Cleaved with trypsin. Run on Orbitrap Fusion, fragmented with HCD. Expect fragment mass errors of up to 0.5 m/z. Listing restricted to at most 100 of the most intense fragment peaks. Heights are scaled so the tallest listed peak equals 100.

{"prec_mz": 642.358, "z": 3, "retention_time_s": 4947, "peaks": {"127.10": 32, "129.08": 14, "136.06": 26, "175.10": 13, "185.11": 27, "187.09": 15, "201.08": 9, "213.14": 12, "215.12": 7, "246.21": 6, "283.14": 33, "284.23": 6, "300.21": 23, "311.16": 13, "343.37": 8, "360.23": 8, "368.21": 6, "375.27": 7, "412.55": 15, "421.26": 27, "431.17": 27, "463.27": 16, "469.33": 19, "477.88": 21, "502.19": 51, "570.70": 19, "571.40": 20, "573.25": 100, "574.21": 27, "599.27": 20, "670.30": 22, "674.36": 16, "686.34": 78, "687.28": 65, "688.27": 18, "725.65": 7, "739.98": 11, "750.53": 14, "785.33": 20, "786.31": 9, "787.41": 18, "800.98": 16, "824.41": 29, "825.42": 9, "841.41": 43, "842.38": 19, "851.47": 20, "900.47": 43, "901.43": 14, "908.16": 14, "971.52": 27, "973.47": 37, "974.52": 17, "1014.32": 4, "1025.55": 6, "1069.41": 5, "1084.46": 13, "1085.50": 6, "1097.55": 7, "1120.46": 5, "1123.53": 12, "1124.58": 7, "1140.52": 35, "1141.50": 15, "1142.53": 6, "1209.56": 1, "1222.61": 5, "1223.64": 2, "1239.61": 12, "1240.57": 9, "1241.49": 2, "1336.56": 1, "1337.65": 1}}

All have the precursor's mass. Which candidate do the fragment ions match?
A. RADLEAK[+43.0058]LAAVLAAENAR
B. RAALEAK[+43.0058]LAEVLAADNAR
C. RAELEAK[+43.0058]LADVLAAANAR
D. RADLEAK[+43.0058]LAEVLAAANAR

Option C, RAELEAK[+43.0058]LADVLAAANAR.

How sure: fairly confident
Peak annotations:
  129.08 a1
  175.10 y1
  246.21 y2
  300.21 b5++
  360.23 y3
  421.26 b7++
  431.17 y4
  477.88 b8++ or y10-NH3++
  502.19 y5
  570.70 b10++
  573.25 y6
  574.21 y6 isotope
  599.27 b5
  670.30 b6
  686.34 y7
  785.33 y8
  786.31 y8 isotope
  824.41 b7-NH3
  825.42 b7-NH3 isotope
  841.41 b7
  842.38 b7 isotope
  900.47 y9
  901.43 y9 isotope
  971.52 y10
  1025.55 b9
  1084.46 y11
  1085.50 y11 isotope
  1123.53 b10-NH3
  1124.58 b10-NH3 isotope
  1140.52 b10
  1141.50 b10 isotope
  1222.61 b11-NH3
  1223.64 b11-NH3 isotope
  1239.61 b11
  1240.57 b11 isotope